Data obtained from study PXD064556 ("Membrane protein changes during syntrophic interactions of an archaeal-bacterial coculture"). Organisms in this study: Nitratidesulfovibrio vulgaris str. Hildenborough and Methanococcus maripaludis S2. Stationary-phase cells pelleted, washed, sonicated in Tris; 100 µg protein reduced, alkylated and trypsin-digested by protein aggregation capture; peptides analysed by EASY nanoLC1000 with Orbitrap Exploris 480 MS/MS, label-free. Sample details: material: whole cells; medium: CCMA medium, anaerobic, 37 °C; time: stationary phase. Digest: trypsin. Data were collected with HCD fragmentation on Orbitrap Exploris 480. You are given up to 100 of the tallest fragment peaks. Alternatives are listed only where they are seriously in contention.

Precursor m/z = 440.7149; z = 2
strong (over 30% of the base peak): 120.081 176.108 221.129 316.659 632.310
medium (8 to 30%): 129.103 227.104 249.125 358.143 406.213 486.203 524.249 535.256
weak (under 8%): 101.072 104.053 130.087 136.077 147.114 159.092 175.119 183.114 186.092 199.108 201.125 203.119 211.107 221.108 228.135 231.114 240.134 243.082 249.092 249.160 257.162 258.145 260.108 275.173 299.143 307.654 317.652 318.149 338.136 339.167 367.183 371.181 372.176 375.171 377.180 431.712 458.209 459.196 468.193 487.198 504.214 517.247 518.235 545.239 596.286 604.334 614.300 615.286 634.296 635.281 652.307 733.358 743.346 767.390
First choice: FTPEMQK
Confidence in the match: 90%
Mods: none | Molecular formula: C39H61N9O12S | Theoretical neutral mass: 879.4160 Da | Precursor mass error: -0.9 ppm | Intensity explained: 72% | Backbone bonds with an ion: 6 of 6 | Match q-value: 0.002 | Residues whose order the peaks leave open: none
Labelled peaks:
101.072	imm(Q)
104.053	imm(M)
120.081	imm(F)
129.103	y1-H2O
130.087	y1-NH3
147.114	y1
199.108	TP internal
221.129	a2
227.104	PE internal
231.114	b2-H2O
249.125	b2
257.162	y2-H2O
258.145	y2-NH3
260.108	MQ internal
275.173	y2
307.654	y5-H2O++
316.659	y5++
358.143	PEM internal
367.183	y6++
406.213	y3
431.712	prec-H2O++
459.196	TPEM internal
486.203	PEMQ internal
517.247	y4-H2O
518.235	y4-NH3
535.256	y4
614.300	y5-H2O
615.286	y5-NH3
632.310	y5
733.358	y6